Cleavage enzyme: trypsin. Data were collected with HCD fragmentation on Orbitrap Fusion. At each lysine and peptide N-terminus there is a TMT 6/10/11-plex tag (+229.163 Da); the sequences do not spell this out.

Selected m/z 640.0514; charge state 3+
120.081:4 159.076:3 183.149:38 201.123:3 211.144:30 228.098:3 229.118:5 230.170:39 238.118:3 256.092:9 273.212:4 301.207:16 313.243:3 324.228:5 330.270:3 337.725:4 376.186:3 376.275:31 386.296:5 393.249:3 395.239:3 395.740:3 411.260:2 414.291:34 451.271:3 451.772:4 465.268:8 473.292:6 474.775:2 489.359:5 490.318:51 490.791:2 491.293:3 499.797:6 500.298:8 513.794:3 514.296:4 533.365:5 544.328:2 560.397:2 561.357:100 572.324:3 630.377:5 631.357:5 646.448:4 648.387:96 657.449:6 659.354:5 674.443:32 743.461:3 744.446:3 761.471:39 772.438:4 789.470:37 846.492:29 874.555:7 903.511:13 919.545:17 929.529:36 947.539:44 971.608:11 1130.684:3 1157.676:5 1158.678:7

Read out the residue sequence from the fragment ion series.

The uncharged mass of the precursor at m/z 640.0514 (3+) is 1917.132 Da.

The y-ion series, read from the C-terminus, with a start of 19.018 (water plus a proton):
y1 376.275: +357.257 = K(+229.16)
y2 490.318: +114.043 = N
y4 648.387: +158.069 = possibly A + S, or G + T
y5 761.471: +113.084 = L/I
y6 874.555: +113.084 = L/I
y7 971.608: +97.053 = P
The whole peptide (MH+) lies 946.53 above the last y ion, matching an unassigned stretch

b series, N-terminal residue first, counted from a proton (1.007):
b1 301.207: +300.200 = A with the terminal +229.16
b2 414.291: +113.084 = L/I
b3 561.357: +147.066 = F
b4 674.443: +113.086 = L/I
b5 789.470: +115.027 = D
b6 846.492: +57.022 = G
b7 947.539: +101.047 = T
b9 1157.676: +210.137 = possibly L/I + P

Sequence with mass gaps: ALFLDGTPLL<gap 158.069>NK. Each L may be isoleucine.

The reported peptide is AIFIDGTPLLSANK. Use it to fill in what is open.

158.069 = SA (calculated 158.069)
The whole peptide comes to 1917.134 Da, against 1917.132 measured.

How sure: very high
Marked peaks: 561.357 = b3+, 648.387 = y4+, 490.318 = y2+, 947.539 = b7+, 230.170 = whole tag, 761.471 = y5+, 183.149 = int. PL-CO, 789.470 = b5+, 929.529 = b7-H2O+, 414.291 = b2+, 674.443 = b4+, 376.275 = y1+, 211.144 = int. PL, 846.492 = b6+, 919.545 = a7+, 301.207 = b1+, 971.608 = y7+, 874.555 = y6+, 473.292 = y2-NH3+, 386.296 = a2+, 324.228 = int. PLL, 631.357 = y4-NH3+, 533.365 = a3+, 630.377 = y4-H2O+, 229.118 = int. ID, 1157.676 = b9+, 120.081 = immonium F, 646.448 = a4+, 273.212 = a1+, 743.461 = y5-H2O+, 201.123 = int. LS, 744.446 = y5-NH3+, 159.076 = int. GT, 376.186 = int. FID, 411.260 = int. PLLS, 544.328 = y3-NH3+